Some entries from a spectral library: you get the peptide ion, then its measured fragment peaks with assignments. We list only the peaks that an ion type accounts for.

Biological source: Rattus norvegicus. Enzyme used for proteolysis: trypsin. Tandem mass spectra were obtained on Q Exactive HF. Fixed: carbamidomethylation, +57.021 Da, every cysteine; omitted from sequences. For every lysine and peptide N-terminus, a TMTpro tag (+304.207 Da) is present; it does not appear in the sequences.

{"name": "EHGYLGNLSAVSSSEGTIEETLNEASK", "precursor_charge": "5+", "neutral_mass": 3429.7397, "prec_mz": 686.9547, "mz": [538.352, 451.320, 1075.549, 1257.654, 1328.692, 110.071, 1188.634, 136.076, 1346.702, 609.389, 791.401, 1275.665, 305.214, 628.338, 904.485, 852.474, 961.506, 1445.774, 1047.552, 763.406, 244.093, 1514.791], "abundance": [100, 85, 70, 58, 49, 46, 45, 26, 25, 24, 24, 22, 21, 15, 14, 13, 12, 11, 11, 9, 9, 7], "assignment": ["y2", "y1", "b7", "b9-H2O", "b10-H2O", "imm H", "b8", "imm Y", "b10", "y3", "b4", "b9", "whole tag", "b3", "b5", "y5", "b6", "b11", "a7", "a4", "int NE", "b12-H2O"]}
Estimated probability: 99%